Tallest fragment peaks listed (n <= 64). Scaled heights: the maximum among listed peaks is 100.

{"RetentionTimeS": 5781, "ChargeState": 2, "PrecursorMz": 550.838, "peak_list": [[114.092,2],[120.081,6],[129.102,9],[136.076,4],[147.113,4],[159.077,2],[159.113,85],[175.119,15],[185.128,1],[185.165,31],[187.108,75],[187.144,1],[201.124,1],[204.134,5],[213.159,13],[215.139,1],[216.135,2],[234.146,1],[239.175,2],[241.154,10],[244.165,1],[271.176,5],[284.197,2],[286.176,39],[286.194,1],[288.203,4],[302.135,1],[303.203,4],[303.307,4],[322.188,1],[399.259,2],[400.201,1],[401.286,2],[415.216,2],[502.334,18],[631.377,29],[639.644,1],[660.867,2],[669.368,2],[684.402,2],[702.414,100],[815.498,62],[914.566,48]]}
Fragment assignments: 702.414: y6, 159.113: a2, 187.108: b2, 815.498: y7, 914.566: y8, 286.176: b3, 185.165: int VI-CO, 631.377: y5, 502.334: y4, 175.119: y1, 213.159: int VI, 271.176: y2-NH3, 288.203: y2, 399.259: b4, 684.402: y6-H2O, 415.216: int IAET, 401.286: y3, 284.197: int VIA, 302.135: int AET, 185.128: int IA, 187.144: int TI-CO, 215.139: int TI
Plausible peptides:
1. SVVIAETIIR, confident
Modifications: none; Elemental formula: C49H89N13O15; Calculated monoisotopic mass: 1099.6601 Da; Intensity explained: 89%; Cleavages seen: 8 of 9; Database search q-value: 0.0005; Order taken from the database: S1-V2

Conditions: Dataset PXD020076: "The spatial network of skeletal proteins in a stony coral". Sample: Stylophora pistillata. Sample conditions: material: skeleton (cleaned skeletal powder); treatment: BS3 cross-linking; extract: EDTA-soluble skeletal organic matrix. Proteolysis: trypsin. Spectrometer: Q Exactive HF.